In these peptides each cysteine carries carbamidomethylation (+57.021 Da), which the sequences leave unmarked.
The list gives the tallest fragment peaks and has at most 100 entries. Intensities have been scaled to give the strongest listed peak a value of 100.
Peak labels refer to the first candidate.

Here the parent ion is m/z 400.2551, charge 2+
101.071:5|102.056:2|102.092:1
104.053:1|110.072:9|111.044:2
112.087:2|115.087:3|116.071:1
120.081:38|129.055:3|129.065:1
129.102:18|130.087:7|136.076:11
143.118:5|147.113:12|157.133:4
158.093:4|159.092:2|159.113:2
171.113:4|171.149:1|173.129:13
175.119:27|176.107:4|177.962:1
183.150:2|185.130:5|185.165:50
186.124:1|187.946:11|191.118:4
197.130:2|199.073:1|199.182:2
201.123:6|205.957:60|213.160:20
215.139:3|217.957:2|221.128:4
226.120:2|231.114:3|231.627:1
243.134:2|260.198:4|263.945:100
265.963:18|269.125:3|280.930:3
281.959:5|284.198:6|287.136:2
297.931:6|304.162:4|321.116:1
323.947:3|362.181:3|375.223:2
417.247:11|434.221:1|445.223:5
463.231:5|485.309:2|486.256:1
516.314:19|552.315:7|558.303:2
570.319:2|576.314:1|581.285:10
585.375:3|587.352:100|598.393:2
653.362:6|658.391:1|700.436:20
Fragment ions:
175.119 y1 +R
304.162 y2 +E
417.247 y3 +L
516.314 y4 +V
587.352 y5 +A
700.436 y6 +L
213.160 b2 +VL
284.198 b3 +A
158.093 y1-NH3
287.136 y2-NH3
185.165 a2
102.056 immonium E
112.087 immonium R-NH3
Possible identities:
1. VLAVLER, high
2. VIAVLER, very low
I/L variants: identical fragment masses.
PTMs: none | Chemical formula: C36H66N10O10 | Monoisotopic mass: 798.4963 Da | Mass error: -0.9 ppm | Matched intensity: 37% | Bond coverage: 6 of 6 | Measured neutral mass: 798.496 Da | Order not fixed by the main ion series: none

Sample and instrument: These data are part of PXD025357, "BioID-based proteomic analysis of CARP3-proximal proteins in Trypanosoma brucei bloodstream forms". The sample was taken from Trypanosoma brucei. Conditions of this sample: material: cells; time: bloodstream form. Proteolysis: trypsin. The mass spectrometer was Q Exactive. Processing: isotope clusters collapsed and converted to charge 1; other peaks left as measured.